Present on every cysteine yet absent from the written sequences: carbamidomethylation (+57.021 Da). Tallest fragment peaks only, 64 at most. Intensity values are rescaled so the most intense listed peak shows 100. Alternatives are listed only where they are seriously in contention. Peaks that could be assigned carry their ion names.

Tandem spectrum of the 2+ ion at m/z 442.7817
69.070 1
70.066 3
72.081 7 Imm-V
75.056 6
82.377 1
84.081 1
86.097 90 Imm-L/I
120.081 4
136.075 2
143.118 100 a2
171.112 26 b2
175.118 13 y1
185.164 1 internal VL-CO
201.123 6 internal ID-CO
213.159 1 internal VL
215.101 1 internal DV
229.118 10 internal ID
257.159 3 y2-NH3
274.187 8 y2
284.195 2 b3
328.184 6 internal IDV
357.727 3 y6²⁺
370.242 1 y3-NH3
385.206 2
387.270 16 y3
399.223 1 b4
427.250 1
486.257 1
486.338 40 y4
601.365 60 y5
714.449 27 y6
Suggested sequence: GIIDVLVR (high)
Calculated monoisotopic mass: 883.5491 Da
Error: -0.3 ppm
Intensity explained: 95%
Cleavages seen: 6 of 7
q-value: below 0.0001
Source protein: ADP/ATP translocase (100122585, A0A7M7H7V2)
Location: 54-61
Species: Nasonia vitripennis
Neutral mass: 883.549 Da

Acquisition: Material from Nasonia vitripennis was analysed. Digestion protease: trypsin. Mass spectrometer: Q Exactive HF.